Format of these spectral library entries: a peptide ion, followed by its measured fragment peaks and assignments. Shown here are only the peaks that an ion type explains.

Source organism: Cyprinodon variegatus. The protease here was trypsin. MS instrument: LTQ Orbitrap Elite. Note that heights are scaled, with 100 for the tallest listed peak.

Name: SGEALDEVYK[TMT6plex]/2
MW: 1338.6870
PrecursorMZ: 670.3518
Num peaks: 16
102.055 39 immonium E
117.066 11 a(2)
136.076 9 immonium Y
145.061 45 b(2)
230.170 89 intact tag
246.109 11 a(3)
256.094 10 b(3)-H2O
258.108 19 int(GEA)
274.103 100 b(3)
345.141 30 b(4)
376.276 56 y(1)
539.339 88 y(2)
617.833 12 y(9)-H2O^2
638.409 33 y(3)
767.448 35 y(4)
882.473 37 y(5)
Conf.: 99%

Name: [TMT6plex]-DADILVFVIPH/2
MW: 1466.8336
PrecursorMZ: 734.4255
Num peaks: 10
110.071 10 immonium H
120.081 19 immonium F
156.077 61 y(1)
235.119 40 y(2)-H2O
253.130 34 y(2)
531.261 67 b(3)
644.346 62 b(4)
757.430 100 b(5)
856.496 73 b(6)
1003.561 26 b(7)
Conf.: 99%